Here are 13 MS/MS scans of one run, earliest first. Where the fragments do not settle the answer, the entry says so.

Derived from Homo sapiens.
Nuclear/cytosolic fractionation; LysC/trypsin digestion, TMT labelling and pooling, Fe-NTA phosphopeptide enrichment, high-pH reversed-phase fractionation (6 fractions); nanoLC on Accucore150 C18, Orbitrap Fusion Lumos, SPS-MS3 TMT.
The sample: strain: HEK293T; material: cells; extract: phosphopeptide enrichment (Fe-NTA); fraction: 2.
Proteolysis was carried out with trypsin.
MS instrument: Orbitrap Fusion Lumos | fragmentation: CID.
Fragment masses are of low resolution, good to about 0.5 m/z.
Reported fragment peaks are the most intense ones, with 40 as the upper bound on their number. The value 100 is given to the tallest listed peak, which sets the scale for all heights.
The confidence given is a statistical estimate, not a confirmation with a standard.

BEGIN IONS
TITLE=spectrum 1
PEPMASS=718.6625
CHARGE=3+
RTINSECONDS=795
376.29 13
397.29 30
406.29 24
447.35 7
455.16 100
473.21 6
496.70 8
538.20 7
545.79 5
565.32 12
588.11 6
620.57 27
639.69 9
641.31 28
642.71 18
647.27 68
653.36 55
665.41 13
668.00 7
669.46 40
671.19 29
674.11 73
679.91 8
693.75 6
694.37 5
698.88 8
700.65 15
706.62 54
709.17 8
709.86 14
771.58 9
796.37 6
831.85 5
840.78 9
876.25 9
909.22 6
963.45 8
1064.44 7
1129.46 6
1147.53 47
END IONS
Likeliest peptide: [TMT6plex]-SATDGNTSTT[Phospho]PPTS[Phospho]AK[TMT6plex], likely or [TMT6plex]-SATDGNTSTT[Phospho]PPT[Phospho]SAK[TMT6plex], unlikely
The peaks do not settle the modification site.
Interpreted peaks (best match): 376.29 = y1 +K[TMT6plex] | 447.35 = y2 +A | 455.16 = y6++ | 545.79 = y7++ +T[Phospho] | 639.69 = y9++ +ST | 876.25 = b7 | 963.45 = b8 +S | 1064.44 = b9 +T | 406.29 = y6-H3PO4++ | 496.70 = y7-H3PO4++ | 641.31 = y10-H3PO4++ | 473.21 = b8-H2O++ | 1147.53 = b10-H3PO4 | 671.19 = b12-H3PO4++ | 840.78 = b15-H3PO4++

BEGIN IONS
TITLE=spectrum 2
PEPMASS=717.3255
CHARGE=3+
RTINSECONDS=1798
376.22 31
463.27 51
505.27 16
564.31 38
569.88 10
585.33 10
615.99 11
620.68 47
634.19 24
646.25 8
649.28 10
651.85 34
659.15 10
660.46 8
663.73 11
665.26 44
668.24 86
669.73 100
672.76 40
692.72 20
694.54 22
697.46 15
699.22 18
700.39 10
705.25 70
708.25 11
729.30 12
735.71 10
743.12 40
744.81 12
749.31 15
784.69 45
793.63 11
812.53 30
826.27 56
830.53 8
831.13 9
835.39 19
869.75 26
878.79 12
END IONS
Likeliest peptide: [TMT6plex]-THSDAS[Phospho]DDEAFTTSK[TMT6plex], possible or [TMT6plex]-THS[Phospho]DASDDEAFTTSK[TMT6plex], unlikely or [TMT6plex]-T[Phospho]HSDASDDEAFTTSK[TMT6plex], unlikely
The peaks do not settle the modification site.
Interpreted peaks (best match): 376.22 = y1 +K[TMT6plex] | 463.27 = y2 +S | 564.31 = y3 +T | 665.26 = y4 +T | 812.53 = y5 +F | 705.25 = y10++ | 569.88 = b8++ | 634.19 = b9++ +E | 669.73 = b10++ +A | 743.12 = b11++ +F | 749.31 = y12-H3PO4++ | 585.33 = b9-H3PO4++ | 620.68 = b10-H3PO4++ | 694.54 = b11-H3PO4++ | 744.81 = b12-H3PO4++ | 835.39 = b13-H2O++ | 878.79 = b14-H2O++

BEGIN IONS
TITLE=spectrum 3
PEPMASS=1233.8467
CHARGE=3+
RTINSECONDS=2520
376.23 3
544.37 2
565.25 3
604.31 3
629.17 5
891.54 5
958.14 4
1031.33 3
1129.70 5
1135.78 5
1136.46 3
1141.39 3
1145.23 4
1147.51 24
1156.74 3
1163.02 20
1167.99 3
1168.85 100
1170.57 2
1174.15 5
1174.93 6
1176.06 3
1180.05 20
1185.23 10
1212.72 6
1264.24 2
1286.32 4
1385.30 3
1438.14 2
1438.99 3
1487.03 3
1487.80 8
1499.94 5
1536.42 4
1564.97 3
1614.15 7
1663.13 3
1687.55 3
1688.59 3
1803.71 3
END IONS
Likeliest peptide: [TMT6plex]-M[Oxidation]HDGELEEQEEDDEK[TMT6plex]S[Phospho]DS[Phospho]EGGDLDK[TMT6plex], probable
Mods: a TMT 6/10/11-plex tag on the N-terminus, oxidation on M1, a TMT 6/10/11-plex tag on K15, phosphorylation on S16, phosphorylation on S18 and a TMT 6/10/11-plex tag on K25 | Theoretical neutral mass: 3698.5312 Da
Interpreted peaks: 376.23 = y1 +K[TMT6plex] | 604.31 = y3 +LD | 565.25 = y8++ | 1536.42 = y22++ | 629.17 = b3 +[TMT6plex]-M[Oxidation]HD | 1687.55 = b12 | 1145.23 = b15++ +DEK[TMT6plex] | 1031.33 = y8-H3PO4 | 1185.23 = y16-NH3++ | 1487.03 = y22-H3PO4++ | 1385.30 = b19-H3PO4++ | 1499.94 = b22-H3PO4++ | 1688.59 = b12 isotope

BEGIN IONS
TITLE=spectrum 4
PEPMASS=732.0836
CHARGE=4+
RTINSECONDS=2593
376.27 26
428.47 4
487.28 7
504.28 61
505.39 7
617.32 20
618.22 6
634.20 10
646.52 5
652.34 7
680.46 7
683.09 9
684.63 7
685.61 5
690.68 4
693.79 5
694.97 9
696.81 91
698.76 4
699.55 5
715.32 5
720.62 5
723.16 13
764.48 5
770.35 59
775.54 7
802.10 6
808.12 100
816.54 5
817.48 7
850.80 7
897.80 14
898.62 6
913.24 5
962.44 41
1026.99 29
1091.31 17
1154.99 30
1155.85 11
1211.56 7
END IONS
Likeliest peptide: [TMT6plex]-YQEDS[Phospho]DPERSDYEEQQLQK[TMT6plex], likely or [TMT6plex]-Y[Phospho]QEDSDPERSDYEEQQLQK[TMT6plex], unlikely or [TMT6plex]-YQEDSDPERS[Phospho]DYEEQQLQK[TMT6plex], unlikely
The peaks do not settle the modification site.
Interpreted peaks (best match): 376.27 = y1 +K[TMT6plex] | 504.28 = y2 +Q | 617.32 = y3 +L | 816.54 = b11++ | 897.80 = b12++ +Y | 962.44 = b13++ +E | 1026.99 = b14++ +E | 1091.31 = b15++ +Q | 1154.99 = b16++ +Q | 1211.56 = b17++ +L | 487.28 = y2-NH3 | 913.24 = b13-H3PO4++ | 696.81 = y9-NH3++ or y9-H2O++ | 505.39 = y2 isotope | 618.22 = y3 isotope

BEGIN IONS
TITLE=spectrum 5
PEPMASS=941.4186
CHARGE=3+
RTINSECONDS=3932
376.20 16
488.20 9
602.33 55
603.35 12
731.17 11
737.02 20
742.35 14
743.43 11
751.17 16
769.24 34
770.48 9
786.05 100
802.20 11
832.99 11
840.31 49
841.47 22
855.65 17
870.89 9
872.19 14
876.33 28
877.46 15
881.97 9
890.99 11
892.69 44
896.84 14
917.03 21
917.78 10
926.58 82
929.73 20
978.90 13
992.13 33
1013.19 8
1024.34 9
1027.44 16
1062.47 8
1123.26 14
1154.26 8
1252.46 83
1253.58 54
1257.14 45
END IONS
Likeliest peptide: [TMT6plex]-EEPLS[Phospho]EEEPC[Carbamidomethyl]TSTAIAS[Phospho]PEK[TMT6plex], confident
Mods: a TMT 6/10/11-plex tag on the N-terminus, phosphorylation on S5, carbamidomethylation on C10, phosphorylation on S17 and a TMT 6/10/11-plex tag on K20 | Theoretical neutral mass: 2821.2424 Da
Interpreted peaks: 376.20 = y1 +K[TMT6plex] | 602.33 = y3 +PE | 769.24 = y4 +S[Phospho] | 840.31 = y5 +A | 1024.34 = y7 +AI | 786.05 = y12++ | 488.20 = b2 +[TMT6plex]-EE | 1123.26 = b7 | 1252.46 = b8 +E | 992.13 = b15++ | 742.35 = y5-H3PO4 | 890.99 = b13-H2O++ | 737.02 = y12-H3PO4++ or y11++ | 926.58 = b14-H2O++ or y7-H3PO4 | 1027.44 = b16++ or y8-H3PO4 | 603.35 = y3 isotope | 841.47 = y5 isotope | 1253.58 = b8 isotope

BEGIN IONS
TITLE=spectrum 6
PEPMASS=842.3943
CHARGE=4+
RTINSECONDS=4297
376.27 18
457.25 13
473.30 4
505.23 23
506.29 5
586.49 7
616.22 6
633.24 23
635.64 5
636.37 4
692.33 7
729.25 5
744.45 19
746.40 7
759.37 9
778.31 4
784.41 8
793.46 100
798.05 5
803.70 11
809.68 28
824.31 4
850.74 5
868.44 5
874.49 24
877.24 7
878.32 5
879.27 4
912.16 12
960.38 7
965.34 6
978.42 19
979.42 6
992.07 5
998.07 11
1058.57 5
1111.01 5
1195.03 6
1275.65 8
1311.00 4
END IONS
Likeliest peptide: [TMT6plex]-VQPPPETPAEEEM[Oxidation]ET[Phospho]ETEAEALQEK[TMT6plex], possible or [TMT6plex]-VQPPPETPAEEEM[Oxidation]ETET[Phospho]EAEALQEK[TMT6plex], possible or [TMT6plex]-VQPPPET[Phospho]PAEEEM[Oxidation]ETETEAEALQEK[TMT6plex], unlikely
The peaks do not settle the modification site.
Interpreted peaks (best match): 376.27 = y1 +K[TMT6plex] | 505.23 = y2 +E | 633.24 = y3 +Q | 746.40 = y4 +L | 1195.03 = y18++ | 457.25 = b2 +[TMT6plex]-VQ | 978.42 = b7 | 1275.65 = b10 +PAE | 1311.00 = b21++ | 616.22 = y3-NH3 | 868.44 = y13-H3PO4++ | 960.38 = b7-H2O | 1058.57 = b8-NH3 | 506.29 = y2 isotope | 979.42 = b7 isotope

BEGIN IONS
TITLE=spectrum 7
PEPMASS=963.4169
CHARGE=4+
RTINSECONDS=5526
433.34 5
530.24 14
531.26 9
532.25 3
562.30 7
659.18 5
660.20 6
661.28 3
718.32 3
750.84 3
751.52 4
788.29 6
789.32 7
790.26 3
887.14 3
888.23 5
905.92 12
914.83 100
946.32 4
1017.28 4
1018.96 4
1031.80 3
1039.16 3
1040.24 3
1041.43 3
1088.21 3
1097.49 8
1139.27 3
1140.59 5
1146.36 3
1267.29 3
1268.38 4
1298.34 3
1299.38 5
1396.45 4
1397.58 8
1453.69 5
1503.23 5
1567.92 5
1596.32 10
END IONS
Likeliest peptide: [TMT6plex]-VREPGEVEFDIEEDYT[Phospho]T[Phospho]DEDM[Oxidation]VEGVEGK[TMT6plex], likely or [TMT6plex]-VREPGEVEFDIEEDY[Phospho]TT[Phospho]DEDM[Oxidation]VEGVEGK[TMT6plex], unlikely or [TMT6plex]-VREPGEVEFDIEEDY[Phospho]T[Phospho]TDEDM[Oxidation]VEGVEGK[TMT6plex], unlikely
The peaks do not settle the modification site.
Interpreted peaks (best match): 433.34 = y2 +GK[TMT6plex] | 562.30 = y3 +E | 718.32 = y5 +GV | 946.32 = y7 +VE | 750.84 = b11++ | 1018.96 = b15++ | 1453.69 = b22-H3PO4++ | 1596.32 = b25-H3PO4++

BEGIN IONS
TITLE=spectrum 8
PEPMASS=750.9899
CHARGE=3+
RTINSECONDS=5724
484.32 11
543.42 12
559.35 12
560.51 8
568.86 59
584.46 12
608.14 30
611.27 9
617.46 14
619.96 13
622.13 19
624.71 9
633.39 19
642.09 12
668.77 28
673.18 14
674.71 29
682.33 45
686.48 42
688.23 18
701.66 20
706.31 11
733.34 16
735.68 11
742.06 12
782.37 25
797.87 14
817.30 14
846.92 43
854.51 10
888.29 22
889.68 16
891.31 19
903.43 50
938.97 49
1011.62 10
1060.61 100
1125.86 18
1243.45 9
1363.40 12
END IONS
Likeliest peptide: [TMT6plex]-IT[Phospho]VNGDS[Phospho]SAEAEELANEI, unlikely or [TMT6plex]-IT[Phospho]VNGDSS[Phospho]AEAEELANEI, unlikely or [TMT6plex]-ITVNGDS[Phospho]S[Phospho]AEAEELANEI, unlikely
The peaks do not settle the modification site.
Interpreted peaks (best match): 559.35 = y5 | 688.23 = y6 +E | 817.30 = y7 +E | 888.29 = y8 +A | 1363.40 = b10 | 682.33 = b10++ | 782.37 = b12++ +AE | 846.92 = b13++ +E | 903.43 = b14++ +L | 938.97 = b15++ +A | 1060.61 = b17++ +NE | 891.31 = b6-H2O | 568.86 = b9-H3PO4++ | 633.39 = b10-H3PO4++ | 673.18 = b10-H2O++ | 668.77 = b11-H3PO4++ | 733.34 = b12-H3PO4++ | 797.87 = b13-H3PO4++ | 854.51 = b14-H3PO4++ | 889.68 = b15-H3PO4++ | 1011.62 = b17-H3PO4++

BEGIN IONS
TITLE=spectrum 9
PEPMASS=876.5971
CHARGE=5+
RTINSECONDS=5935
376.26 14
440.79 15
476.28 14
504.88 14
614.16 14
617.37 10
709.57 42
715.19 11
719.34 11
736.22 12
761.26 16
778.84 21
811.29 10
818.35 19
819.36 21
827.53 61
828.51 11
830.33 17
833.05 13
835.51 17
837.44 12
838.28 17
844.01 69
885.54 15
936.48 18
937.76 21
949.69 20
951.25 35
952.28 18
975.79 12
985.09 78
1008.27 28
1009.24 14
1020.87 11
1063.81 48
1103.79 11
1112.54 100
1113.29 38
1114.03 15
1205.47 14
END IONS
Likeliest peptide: [TMT6plex]-EGES[Phospho]PAAGPPPQELVEEEPSAPPTLLEEETEDGS[Phospho]DK[TMT6plex], probable
Mods: a TMT 6/10/11-plex tag on the N-terminus, phosphorylation on S4, phosphorylation on S34 and a TMT 6/10/11-plex tag on K36 | Theoretical neutral mass: 4377.9596 Da
Interpreted peaks: 376.26 = y1 +K[TMT6plex] | 715.19 = y4 +GS[Phospho]D | 830.33 = y5 +D | 837.44 = y12++ | 985.09 = y15++ +PPT | 1112.54 = y18++ +PSA | 951.25 = b7 | 1008.27 = b8 +G | 617.37 = y4-H3PO4 | 614.16 = b4-H3PO4 | 1205.47 = b22-H3PO4++ | 1063.81 = y17++ or y18-H3PO4++ | 952.28 = b7 isotope | 1009.24 = b8 isotope

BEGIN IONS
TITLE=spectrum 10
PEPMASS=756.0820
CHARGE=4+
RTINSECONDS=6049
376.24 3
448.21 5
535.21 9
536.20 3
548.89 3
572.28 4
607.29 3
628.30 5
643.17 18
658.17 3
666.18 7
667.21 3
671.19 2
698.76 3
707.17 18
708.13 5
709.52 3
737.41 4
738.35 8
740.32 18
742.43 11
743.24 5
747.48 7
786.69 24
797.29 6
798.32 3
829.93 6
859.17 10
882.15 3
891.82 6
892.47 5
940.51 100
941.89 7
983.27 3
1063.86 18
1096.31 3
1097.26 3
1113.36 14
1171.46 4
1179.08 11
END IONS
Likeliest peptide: [TMT6plex]-RGTS[Phospho]LMEDDEEPIVEDVMMSSEGR, possible or [TMT6plex]-RGT[Phospho]SLMEDDEEPIVEDVMMSSEGR, unlikely
The peaks do not settle the modification site.
Interpreted peaks (best match): 448.21 = y4 | 535.21 = y5 +S | 666.18 = y6 +M | 797.29 = y7 +M | 891.82 = b13++ | 1113.36 = b17++ | 892.47 = b14-H3PO4++ | 786.69 = b12-H3PO4++ or b11++ | 1063.86 = b16++ or b17-H3PO4++ | 536.20 = y5 isotope | 667.21 = y6 isotope | 798.32 = y7 isotope

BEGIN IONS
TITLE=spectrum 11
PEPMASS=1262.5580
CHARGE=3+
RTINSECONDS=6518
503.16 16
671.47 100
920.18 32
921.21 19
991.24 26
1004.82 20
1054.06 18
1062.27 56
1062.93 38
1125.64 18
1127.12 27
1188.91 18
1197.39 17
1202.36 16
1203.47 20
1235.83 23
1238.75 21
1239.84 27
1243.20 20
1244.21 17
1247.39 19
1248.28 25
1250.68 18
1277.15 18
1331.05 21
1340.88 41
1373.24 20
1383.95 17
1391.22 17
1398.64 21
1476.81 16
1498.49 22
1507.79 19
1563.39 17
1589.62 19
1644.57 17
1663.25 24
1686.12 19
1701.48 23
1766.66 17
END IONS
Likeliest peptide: [Acetyl]-MEDPFEEADQPTTEPGMVLDSVEAGDTT[Phospho]PPTK[TMT6plex], likely or [Acetyl]-MEDPFEEADQPTTEPGMVLDSVEAGDT[Phospho]TPPTK[TMT6plex], unlikely
The peaks do not settle the modification site.
Interpreted peaks (best match): 671.47 = y4 | 1125.64 = y8 | 1062.27 = y18++ | 1127.12 = y19++ +E | 1340.88 = y23++ | 1398.64 = y24++ +D | 1498.49 = y26++ +EA | 920.18 = b7 | 991.24 = b8 +A | 1331.05 = b24++ | 1004.82 = y17-H2O++ | 1644.57 = b14-H2O | 921.21 = b7 isotope

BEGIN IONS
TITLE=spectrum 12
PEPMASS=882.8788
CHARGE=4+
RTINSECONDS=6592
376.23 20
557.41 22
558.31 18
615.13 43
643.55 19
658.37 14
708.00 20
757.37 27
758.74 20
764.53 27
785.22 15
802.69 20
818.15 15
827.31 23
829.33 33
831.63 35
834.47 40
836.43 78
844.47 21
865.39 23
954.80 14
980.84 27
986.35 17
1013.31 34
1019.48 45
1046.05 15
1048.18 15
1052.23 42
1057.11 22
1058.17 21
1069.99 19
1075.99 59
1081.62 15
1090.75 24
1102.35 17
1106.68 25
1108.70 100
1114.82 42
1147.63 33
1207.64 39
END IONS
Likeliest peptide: [TMT6plex]-TIITVDQDLGELELNDES[Phospho]S[Phospho]DSDEEMTAVA, unlikely or [TMT6plex]-TIITVDQDLGELELNDES[Phospho]SDS[Phospho]DEEMTAVA, unlikely or [TMT6plex]-TIITVDQDLGELELNDESS[Phospho]DS[Phospho]DEEMTAVA, unlikely or [TMT6plex]-TIITVDQDLGELELNDESSDS[Phospho]DEEMT[Phospho]AVA, unlikely
The peaks do not settle the modification site.
Interpreted peaks (best match): 865.39 = y8 | 557.41 = b3 +[TMT6plex]-TII | 658.37 = b4 +T | 757.37 = b5 +V | 643.55 = b10++ | 844.47 = a6

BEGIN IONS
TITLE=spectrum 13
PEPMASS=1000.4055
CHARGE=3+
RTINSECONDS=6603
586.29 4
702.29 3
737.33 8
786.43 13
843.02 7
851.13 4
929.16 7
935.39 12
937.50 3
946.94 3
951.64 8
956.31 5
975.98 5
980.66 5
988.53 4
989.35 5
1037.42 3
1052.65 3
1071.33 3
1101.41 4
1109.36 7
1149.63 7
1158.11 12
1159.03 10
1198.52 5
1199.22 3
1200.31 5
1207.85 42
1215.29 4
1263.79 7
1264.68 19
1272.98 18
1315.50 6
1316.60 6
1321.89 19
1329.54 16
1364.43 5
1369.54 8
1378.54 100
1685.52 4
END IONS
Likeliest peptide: [TMT6plex]-QMFS[Phospho]DAGS[Phospho]GDDALDGDDDLVIDIPE, possible
Interpreted peaks: 586.29 = y5 | 1200.31 = y11 | 1315.50 = y12 +D | 989.35 = b6 | 786.43 = b12++ | 843.02 = b13++ +L | 1101.41 = b18++ | 1158.11 = b19++ +L | 1207.85 = b20++ +V | 1321.89 = b22++ +ID | 1378.54 = b23++ +I | 737.33 = b12-H3PO4++ | 851.13 = b14-H3PO4++ | 937.50 = b16-H3PO4++ | 1052.65 = b18-H3PO4++ | 1198.52 = b20-H2O++ | 1215.29 = b21-H3PO4++ | 1272.98 = b22-H3PO4++ | 1329.54 = b23-H3PO4++ | 1369.54 = b23-H2O++ or b23-NH3++ | 1316.60 = y12 isotope